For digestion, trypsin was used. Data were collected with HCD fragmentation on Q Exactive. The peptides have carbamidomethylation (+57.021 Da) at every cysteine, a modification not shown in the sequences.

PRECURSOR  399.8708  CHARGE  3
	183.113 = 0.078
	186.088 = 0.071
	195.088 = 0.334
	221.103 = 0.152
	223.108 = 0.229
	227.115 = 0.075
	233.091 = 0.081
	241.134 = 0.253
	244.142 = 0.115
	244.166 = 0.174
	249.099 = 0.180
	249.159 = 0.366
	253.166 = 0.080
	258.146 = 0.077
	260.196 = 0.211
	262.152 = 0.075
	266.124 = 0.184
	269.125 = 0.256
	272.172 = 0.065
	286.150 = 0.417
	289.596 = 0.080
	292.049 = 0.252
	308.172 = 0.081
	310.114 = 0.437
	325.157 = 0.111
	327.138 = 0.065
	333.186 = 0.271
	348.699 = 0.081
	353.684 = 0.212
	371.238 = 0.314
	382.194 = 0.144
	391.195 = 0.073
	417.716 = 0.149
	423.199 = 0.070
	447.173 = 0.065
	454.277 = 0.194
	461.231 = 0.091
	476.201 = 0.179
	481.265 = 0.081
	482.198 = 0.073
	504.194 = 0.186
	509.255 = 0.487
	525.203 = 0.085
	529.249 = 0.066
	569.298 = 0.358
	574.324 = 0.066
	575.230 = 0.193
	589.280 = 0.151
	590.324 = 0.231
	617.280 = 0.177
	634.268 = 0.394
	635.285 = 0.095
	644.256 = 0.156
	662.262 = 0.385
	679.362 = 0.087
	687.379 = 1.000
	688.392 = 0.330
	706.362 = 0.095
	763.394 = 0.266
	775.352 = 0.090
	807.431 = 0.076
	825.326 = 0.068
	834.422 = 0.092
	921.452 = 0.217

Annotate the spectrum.
y2+ +IK: 260.20
y4+ +GH: 454.28
y5+ +D: 569.30
y6+ +H: 706.36
y6++: 353.68
y7+ +G: 763.39
y7++: 382.19
y8+ +A: 834.42
y8++: 417.72
y9+ +S: 921.45
y9++: 461.23
a2+: 249.16
int. AGH: 266.12
int. GHI: 308.17
int. GHD: 310.11
int. DGHI: 423.20
int. HDGH: 447.17

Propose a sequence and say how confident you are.
LYSAGHDGHIK
Reliability: firm

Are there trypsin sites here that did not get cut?
It has none.

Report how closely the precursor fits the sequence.
The calculated m/z comes out at 399.8719, for an error of -2.7 ppm.

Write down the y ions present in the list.
y2, y4, y5, y6, y7, y8 and y9.